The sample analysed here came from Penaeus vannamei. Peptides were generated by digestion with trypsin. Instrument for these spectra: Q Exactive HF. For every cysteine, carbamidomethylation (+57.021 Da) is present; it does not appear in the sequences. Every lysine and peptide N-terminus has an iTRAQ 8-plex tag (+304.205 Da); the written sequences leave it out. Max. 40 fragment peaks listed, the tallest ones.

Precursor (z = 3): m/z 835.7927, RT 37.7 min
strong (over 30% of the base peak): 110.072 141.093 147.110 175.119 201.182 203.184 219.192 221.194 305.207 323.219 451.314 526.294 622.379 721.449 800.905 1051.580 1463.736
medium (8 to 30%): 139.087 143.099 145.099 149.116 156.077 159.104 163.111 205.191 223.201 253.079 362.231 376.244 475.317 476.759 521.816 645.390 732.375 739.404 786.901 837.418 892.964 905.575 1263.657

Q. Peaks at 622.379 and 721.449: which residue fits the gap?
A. The two peaks differ by 99.070; this matches valine (V), residue mass 99.068.

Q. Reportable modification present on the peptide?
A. No, none to report.

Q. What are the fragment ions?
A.
451.314  y1 +K
622.379  y3 +GN
721.449  y4 +V
905.575  y6 +AL
521.816  y7^2 +H
739.404  b3 +RYD
476.759  b5^2 +NV
1051.580  b6 +V
526.294  b6^2
1263.657  b8 +PD
1463.736  b10 +AE
732.375  b10^2
800.905  b11^2 +H
892.964  b13^2 +AL
110.072  imm H

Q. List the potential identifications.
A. RYDNVVPDAEHALVGNK
Reliability: 0.99
Other contenders: none close

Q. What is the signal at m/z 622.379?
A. The ion at m/z 622.379 is y3, corresponding to the last 3 residues (GNK), charge 1+.

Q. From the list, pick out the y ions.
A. y1, y3, y4, y6 and y7.